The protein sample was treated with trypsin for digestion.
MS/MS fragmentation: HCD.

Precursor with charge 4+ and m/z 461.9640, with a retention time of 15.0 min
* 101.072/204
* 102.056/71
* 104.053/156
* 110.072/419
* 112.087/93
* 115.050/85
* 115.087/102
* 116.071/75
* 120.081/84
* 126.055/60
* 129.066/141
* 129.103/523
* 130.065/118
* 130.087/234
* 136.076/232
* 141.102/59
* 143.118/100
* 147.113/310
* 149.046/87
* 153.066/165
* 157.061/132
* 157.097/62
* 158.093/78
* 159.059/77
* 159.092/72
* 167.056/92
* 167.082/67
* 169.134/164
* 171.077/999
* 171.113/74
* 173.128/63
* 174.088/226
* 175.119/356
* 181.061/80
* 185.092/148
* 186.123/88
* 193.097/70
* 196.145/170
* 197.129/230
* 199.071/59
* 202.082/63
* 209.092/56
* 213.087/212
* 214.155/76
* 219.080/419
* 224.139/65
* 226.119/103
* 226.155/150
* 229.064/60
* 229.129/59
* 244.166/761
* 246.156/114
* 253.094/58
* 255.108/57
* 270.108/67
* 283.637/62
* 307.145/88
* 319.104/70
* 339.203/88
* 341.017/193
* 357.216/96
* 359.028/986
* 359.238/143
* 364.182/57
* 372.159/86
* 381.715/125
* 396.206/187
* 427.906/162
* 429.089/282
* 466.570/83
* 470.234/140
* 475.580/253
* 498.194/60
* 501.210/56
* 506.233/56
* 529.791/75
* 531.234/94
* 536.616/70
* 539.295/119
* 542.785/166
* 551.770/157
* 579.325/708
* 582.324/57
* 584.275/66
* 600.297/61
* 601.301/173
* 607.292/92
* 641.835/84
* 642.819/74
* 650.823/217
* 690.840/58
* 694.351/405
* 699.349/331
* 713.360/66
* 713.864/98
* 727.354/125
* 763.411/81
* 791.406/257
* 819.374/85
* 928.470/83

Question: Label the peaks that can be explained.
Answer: Imm-M at 104.05, Imm-H at 110.07, Imm-R-NH3 at 112.09, Imm-Y at 136.08, y1-NH3 at 158.09, y1 at 175.12, a2 at 219.08, b2-H2O at 229.06, y2-NH3 at 229.13, y2 at 246.16, int PDG at 270.11, y3 at 359.24, y7++ at 396.21, y12+++ at 466.57, int PTDR at 470.23, y9++ at 542.79, y5 at 579.33, y10++ at 600.30, int PTDRH at 607.29, y11++ at 650.82, y12-NH3++ at 690.84, y6 at 694.35, y12++ at 699.35, y7 at 791.41, y8 at 928.47

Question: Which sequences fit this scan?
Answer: DMNSPTDRHPDGYLAR
Conf.: secure, 99%